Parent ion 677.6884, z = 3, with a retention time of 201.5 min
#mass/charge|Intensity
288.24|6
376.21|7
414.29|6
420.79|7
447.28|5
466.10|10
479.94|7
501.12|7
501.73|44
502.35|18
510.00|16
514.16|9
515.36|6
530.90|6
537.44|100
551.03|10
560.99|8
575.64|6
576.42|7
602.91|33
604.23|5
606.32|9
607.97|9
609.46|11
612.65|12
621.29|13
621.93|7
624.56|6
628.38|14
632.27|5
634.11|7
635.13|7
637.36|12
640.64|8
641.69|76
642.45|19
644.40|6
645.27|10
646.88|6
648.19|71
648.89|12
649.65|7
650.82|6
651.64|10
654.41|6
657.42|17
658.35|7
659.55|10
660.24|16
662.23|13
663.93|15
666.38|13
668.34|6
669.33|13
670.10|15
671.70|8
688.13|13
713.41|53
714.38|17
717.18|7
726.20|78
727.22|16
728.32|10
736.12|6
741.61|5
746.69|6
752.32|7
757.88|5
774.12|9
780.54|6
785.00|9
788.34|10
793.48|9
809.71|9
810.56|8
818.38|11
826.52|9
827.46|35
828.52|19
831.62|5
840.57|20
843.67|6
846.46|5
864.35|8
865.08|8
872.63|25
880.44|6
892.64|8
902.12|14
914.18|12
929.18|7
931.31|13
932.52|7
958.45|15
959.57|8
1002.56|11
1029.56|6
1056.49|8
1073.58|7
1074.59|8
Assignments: 288.24 -> y2, 713.41 -> y6, 827.46 -> y7, 958.45 -> y8, 479.94 -> y8^2+, 1029.56 -> y9, 551.03 -> y10^2+, 818.38 -> b5, 1002.56 -> b7, 1073.58 -> b8, 537.44 -> b8^2+, 602.91 -> b9^2+, 872.63 -> b14^2+, 714.38 -> y6 13C, 828.52 -> y7 13C, 959.57 -> y8 13C
Likeliest peptide: (tmt)-LVTDC(cam)IAAMNPDNVLR
Assignment confidence: 0.90
Modified residues: a TMT 6/10/11-plex tag on the N-terminus and carbamidomethylation on C5; Elemental formula: C83[13C]4H148N23[15N]O27S2; Calculated mass: 2030.0492 Da; Precursor error: -2.9 ppm; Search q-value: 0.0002; Protein: 3'(2'),5'-bisphosphate nucleotidase 1 (Bpnt1, Q9Z1N4); Residues: 202-217; Order not shown by the fragments: L1-C5, P11-V14, L15-R16

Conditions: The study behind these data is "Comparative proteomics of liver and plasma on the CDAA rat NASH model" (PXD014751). Organism of origin: Rattus norvegicus. Digestion: trypsin. These are CID spectra acquired on Orbitrap Fusion Lumos. Fragment tolerance: 0.5 m/z.